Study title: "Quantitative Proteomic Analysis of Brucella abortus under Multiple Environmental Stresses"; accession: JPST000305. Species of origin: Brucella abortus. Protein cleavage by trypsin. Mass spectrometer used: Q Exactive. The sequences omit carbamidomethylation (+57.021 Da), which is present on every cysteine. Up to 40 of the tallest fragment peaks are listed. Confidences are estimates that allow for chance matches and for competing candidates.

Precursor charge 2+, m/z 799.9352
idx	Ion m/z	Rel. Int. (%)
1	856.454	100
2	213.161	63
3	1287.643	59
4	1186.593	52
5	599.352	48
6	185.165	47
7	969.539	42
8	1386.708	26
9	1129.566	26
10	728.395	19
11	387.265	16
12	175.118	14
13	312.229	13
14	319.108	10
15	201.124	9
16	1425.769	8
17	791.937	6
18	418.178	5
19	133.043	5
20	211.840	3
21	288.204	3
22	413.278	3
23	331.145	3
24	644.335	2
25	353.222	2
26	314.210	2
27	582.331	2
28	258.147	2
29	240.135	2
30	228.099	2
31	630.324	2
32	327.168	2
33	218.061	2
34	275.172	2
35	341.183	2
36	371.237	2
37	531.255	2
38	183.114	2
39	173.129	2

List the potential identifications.
VIVTGCLGAEPDVIR
Confidence: very high
Other contenders: -

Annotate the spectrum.
133.04  imm. C(cam)
173.13  int. VT-CO
175.12  y1
183.11  int. VT-H2O
185.17  a2
201.12  int. VT
213.16  b2
218.06  int. GC
240.14  int. VTG-H2O
258.15  int. VTG
288.20  y2
312.23  b3
314.21  int. IVT
319.11  int. TGC
331.15  int. GCL
413.28  b4
418.18  int. VTGC
582.33  y5-NH3
599.35  y5
630.32  b6
728.40  y6
856.45  y8
969.54  y9
1129.57  y10
1186.59  y11
1287.64  y12
1386.71  y13

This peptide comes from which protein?
Ribosomal protein uS12 methylthiotransferase RimO (rimO, Q577W6), residues 73 to 87.

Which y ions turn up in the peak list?
y1, y2, y5, y6, y8, y9, y10, y11, y12 and y13.

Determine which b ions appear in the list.
b2, b3, b4 and b6.

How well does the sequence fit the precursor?
Error +3.8 ppm vs. calculated m/z 799.9322.